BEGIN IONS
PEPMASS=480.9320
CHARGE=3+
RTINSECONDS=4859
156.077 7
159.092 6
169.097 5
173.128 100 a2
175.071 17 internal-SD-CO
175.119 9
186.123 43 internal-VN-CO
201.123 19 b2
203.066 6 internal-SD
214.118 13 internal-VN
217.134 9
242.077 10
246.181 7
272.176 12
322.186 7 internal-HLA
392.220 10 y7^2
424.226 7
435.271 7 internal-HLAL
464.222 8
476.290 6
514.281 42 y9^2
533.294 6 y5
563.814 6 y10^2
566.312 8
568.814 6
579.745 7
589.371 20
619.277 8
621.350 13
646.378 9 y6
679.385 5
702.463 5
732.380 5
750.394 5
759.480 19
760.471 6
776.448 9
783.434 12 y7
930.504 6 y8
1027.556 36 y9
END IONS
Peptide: TVNVPFHLALSDK [very strong]
Modified residues: none
Elemental formula: C66H105N17O19
Monoisotopic mass: 1439.7773 Da
Backbone bonds with an ion: 7 of 12
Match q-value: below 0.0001
Precursor neutral mass: 1439.774 Da

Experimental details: organism=Cricetulus griseus. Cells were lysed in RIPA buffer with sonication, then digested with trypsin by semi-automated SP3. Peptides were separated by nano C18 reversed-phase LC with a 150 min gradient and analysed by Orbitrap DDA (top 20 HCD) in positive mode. Sample conditions: strain: CHO-K1 (monoclonal antibody producing); material: cells; medium: SFM-II; treatment: temperature shift to 31 °C. Protein digestion was performed with trypsin. MS2 spectra: HCD, acquired on Orbitrap Eclipse.